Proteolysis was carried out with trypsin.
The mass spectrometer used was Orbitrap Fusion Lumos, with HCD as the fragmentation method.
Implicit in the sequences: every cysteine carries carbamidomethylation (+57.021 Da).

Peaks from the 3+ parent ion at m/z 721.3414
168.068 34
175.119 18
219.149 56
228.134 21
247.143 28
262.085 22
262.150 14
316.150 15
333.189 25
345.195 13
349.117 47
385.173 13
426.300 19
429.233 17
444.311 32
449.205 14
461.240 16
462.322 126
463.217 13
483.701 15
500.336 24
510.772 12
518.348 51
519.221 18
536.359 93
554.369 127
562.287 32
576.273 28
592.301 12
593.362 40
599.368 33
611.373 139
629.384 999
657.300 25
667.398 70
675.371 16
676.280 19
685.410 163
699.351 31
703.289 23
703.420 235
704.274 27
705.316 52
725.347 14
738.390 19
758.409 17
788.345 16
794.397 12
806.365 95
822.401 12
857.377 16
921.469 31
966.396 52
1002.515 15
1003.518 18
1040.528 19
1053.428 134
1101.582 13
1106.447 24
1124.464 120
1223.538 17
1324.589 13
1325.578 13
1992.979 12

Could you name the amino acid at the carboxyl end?
R = arginine.

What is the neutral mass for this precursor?
M = (m/z − 1.00728) × 3 = 2161.002 Da.

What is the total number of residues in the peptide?
Length: 19 residues.

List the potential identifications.
* VFSDIIYTVASCTENEASR | near certain, 99%

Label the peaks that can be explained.
1053.43	y9
1124.46	y10
806.37	y7
219.15	a2
705.32	y6
966.40	y8
349.12	int SCT
562.29	b5
921.47	b8-H2O
576.27	y5
247.14	b2
333.19	y3
1106.45	y10-H2O
175.12	y1
1223.54	y11
429.23	int SDII
675.37	b6
483.70	y8++
316.15	int SDI
262.15	y2
449.21	b4
463.22	int FSDI
1324.59	y12

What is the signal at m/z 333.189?
It is y3 at m/z 333.189: the last 3 residues (ASR), charge 1+.